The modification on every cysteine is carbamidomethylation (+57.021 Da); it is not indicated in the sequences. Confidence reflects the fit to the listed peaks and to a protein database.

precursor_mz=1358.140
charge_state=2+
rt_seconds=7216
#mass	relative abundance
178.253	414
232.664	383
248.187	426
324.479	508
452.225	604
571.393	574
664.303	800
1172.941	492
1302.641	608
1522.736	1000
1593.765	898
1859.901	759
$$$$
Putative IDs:
1. SAFYYDYVLASDVVYHHYFLDK (0.60)
2. something else (0.40)
Peak annotations:
mz,ion
1522.736,y12
1593.765,b14
1302.641,y10-H2O

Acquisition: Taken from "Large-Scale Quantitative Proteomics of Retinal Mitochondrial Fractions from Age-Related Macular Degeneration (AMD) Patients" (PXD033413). The sample originates from Homo sapiens. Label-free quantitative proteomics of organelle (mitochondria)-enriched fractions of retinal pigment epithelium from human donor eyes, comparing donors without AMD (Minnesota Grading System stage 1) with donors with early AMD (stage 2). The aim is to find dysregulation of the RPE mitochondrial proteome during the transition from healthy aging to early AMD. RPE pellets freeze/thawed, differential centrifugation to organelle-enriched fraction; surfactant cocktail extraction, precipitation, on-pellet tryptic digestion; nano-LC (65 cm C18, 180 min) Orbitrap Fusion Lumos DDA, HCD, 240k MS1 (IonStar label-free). The peptides result from digestion with trypsin. Analysis was carried out on Orbitrap Fusion Lumos.